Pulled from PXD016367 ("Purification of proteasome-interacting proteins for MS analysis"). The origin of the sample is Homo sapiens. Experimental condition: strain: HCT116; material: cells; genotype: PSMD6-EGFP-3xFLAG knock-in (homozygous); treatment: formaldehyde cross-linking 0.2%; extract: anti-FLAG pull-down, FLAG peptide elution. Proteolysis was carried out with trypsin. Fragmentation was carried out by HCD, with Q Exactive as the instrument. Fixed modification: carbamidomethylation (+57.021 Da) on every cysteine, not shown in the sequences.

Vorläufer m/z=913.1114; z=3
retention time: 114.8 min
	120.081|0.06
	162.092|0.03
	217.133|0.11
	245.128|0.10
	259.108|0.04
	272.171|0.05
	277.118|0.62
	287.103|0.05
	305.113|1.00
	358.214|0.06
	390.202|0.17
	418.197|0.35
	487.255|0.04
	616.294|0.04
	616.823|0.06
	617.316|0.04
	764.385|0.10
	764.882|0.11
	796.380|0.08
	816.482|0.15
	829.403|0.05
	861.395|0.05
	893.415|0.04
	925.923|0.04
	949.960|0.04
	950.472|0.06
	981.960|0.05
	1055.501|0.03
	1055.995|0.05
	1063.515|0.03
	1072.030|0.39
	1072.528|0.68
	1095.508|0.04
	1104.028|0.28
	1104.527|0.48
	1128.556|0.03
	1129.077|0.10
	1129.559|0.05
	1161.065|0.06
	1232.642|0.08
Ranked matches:
1. [+42.0106]-DFLLPFLEEPM[+15.9949]DTEADLQFRPR, 0.30
2. another sequence or form, 0.70
Interpreted peaks: immonium F 120.081; PF-CO internal 217.133; PF internal 245.128; y2+ 272.171; a2+ 277.118; b2-H2O+ 287.103; b2+ 305.113; LPF internal 358.214; a3+ 390.202; b3+ 418.197; PFLE internal 487.255; PFLEE internal 616.294; y10++ 616.823; y13-CH4SO++ 764.385; y13-CH4SO++ isotope 764.882; y13++ 796.380; y6+ 816.482; y16-CH4SO++ 949.960; y16++ 981.960; y17++ 1055.501; y17++ isotope 1055.995; y18-CH4SO++ 1072.030; y18-CH4SO++ isotope 1072.528; y18-NH3++ 1095.508; y18++ 1104.028; y18++ isotope 1104.527; b9-H2O+ 1128.556; b9-H2O+ isotope 1129.559; y10+ 1232.642